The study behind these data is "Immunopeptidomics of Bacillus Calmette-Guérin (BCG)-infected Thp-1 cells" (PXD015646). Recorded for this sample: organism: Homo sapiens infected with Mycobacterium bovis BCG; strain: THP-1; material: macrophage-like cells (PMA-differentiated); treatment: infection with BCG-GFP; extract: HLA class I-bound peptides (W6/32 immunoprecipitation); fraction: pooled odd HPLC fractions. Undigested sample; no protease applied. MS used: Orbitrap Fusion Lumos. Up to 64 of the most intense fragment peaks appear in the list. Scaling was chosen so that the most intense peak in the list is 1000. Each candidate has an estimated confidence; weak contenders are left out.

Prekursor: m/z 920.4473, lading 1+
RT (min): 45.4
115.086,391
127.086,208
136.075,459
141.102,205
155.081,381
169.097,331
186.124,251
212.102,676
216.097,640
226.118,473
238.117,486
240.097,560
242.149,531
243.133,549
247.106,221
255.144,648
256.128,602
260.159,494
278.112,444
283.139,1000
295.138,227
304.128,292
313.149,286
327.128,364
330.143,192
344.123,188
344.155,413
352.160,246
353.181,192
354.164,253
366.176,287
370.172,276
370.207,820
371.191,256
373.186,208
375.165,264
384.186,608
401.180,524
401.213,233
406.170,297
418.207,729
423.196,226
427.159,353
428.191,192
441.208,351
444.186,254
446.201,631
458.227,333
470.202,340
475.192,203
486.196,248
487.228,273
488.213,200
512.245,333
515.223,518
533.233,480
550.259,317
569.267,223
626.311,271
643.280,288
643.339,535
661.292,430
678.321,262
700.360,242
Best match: YGGPASQQL
Confidence: near certain
Also possible: n/a
Elemental formula: C40H61N11O14
Calculated monoisotopic mass: 919.4399 Da
Backbone bonds with an ion: 6 of 8
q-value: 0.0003
Stretches of unproven order: Y1-G2, Q8-L9
Labelled peaks:
136.08,Imm-Y
212.10,int. GGP
226.12,int. GPA
238.12,int. PAS-H2O
242.15,y2-H2O
256.13,int. PAS
260.16,y2
278.11,b3
283.14,int. GGPA
313.15,int. GPAS
344.16,int. SQQ
370.21,y3-H2O
375.17,b4
384.19,int. PASQ
418.21,a5
428.19,b5-H2O
446.20,b5
458.23,y4-NH3
512.25,int. PASQQ
515.22,b6-H2O
533.23,b6
626.31,y6-NH3
643.28,b7-H2O
643.34,y6
661.29,b7
700.36,y7